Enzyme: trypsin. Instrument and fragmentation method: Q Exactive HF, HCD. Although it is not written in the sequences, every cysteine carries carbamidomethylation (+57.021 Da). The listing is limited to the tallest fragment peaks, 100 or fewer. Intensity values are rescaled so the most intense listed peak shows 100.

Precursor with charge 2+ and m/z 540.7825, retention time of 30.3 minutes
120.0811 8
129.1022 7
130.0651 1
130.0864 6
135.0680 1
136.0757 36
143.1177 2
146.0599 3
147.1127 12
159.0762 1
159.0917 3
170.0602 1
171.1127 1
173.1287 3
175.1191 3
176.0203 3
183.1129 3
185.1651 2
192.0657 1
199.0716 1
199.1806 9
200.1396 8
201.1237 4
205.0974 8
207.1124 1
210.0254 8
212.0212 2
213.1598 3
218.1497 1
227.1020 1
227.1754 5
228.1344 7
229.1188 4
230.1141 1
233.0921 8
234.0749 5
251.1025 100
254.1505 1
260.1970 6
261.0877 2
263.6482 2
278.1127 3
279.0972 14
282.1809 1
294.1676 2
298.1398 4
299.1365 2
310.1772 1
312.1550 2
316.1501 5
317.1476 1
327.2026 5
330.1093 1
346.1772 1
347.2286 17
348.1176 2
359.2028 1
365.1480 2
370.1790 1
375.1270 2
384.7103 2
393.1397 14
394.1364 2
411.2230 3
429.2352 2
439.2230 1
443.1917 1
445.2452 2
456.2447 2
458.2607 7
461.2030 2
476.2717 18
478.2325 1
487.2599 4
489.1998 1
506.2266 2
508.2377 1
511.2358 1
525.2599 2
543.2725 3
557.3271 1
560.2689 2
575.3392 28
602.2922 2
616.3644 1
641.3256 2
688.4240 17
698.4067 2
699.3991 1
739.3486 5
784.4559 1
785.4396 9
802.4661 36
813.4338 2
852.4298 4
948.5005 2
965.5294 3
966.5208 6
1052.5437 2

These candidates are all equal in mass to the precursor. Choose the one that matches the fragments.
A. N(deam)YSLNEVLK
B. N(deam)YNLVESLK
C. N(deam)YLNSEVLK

Best fit: B
The b and y ions that match come to 5 for A, 11 for B and 7 for C.

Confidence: 98%
Matched peaks: 147.1127: y1, 260.1970: y2, 347.2286: y3, 476.2717: y4, 575.3392: y5, 688.4240: y6, 802.4661: y7, 965.5294: y8, 279.0972: b2, 393.1397: b3, 506.2266: b4, 129.1022: y1-H2O, 130.0864: y1-NH3, 458.2607: y4-H2O, 557.3271: y5-H2O, 784.4559: y7-H2O, 785.4396: y7-NH3, 948.5005: y8-NH3, 261.0877: b2-H2O, 375.1270: b3-H2O, 489.1998: b4-NH3, 251.1025: a2, 365.1480: a3, 478.2325: a4, 173.1287: internal SL-CO, 183.1129: internal SL-H2O, 185.1651: internal LV-CO, 200.1396: internal NL-CO, 201.1237: internal SL, 213.1598: internal LV, 228.1344: internal NL, 229.1188: internal VE, 278.1127: internal YN, 298.1398: internal VES-H2O, 316.1501: internal VES, 327.2026: internal NLV, 429.2352: internal LVES, 456.2447: internal NLVE, 136.0757: Y immonium